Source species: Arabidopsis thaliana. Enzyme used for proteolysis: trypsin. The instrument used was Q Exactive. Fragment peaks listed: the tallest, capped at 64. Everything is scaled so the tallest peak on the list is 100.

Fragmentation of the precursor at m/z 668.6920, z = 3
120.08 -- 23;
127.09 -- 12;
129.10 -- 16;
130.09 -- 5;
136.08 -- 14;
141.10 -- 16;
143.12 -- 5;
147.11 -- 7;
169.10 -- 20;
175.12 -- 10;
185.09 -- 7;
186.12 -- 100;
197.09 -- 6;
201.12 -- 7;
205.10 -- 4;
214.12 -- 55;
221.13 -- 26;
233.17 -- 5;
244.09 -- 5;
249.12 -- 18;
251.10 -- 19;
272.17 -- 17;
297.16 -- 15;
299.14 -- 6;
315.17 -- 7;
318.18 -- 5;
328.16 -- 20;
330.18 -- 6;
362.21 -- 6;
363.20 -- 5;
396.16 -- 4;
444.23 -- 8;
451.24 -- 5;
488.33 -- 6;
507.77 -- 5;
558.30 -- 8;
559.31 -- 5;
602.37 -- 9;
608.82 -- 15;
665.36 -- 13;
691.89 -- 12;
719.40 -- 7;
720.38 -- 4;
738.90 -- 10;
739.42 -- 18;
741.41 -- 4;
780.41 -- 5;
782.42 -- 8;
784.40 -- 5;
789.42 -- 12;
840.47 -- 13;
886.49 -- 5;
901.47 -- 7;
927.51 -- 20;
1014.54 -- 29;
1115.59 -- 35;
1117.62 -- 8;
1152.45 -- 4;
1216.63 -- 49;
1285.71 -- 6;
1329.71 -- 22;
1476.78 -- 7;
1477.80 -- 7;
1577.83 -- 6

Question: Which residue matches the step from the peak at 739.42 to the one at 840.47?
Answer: The spacing of 101.05 matches threonine (T), whose residue mass is 101.05.

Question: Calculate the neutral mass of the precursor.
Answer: 2003.054 Da, calculated as (m/z − 1.00728) × 3.

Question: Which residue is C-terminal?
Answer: Arginine, i.e. R.

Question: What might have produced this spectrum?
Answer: NVNVTFLTTSSTHNSILR (0.99)

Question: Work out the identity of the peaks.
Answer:
imm(F): 120.08
y1: 175.12
a2: 186.12
b2-NH3: 197.09
int VT: 201.12
b2: 214.12
int TF-CO: 221.13
int TF: 249.12
int NVT-H2O: 297.16
int NVT: 315.17
b3: 328.16
int TFL: 362.21
y4: 488.33
y9++: 507.77
y10++: 558.30
y5: 602.37
y11++: 608.82
y12++: 665.36
y13++: 738.90
y6: 739.42
y14-H2O++: 780.41
y14++: 789.42
y7: 840.47
y8: 927.51
y9: 1014.54
y10: 1115.59
y11: 1216.63
y12: 1329.71
y13: 1476.78
y14: 1577.83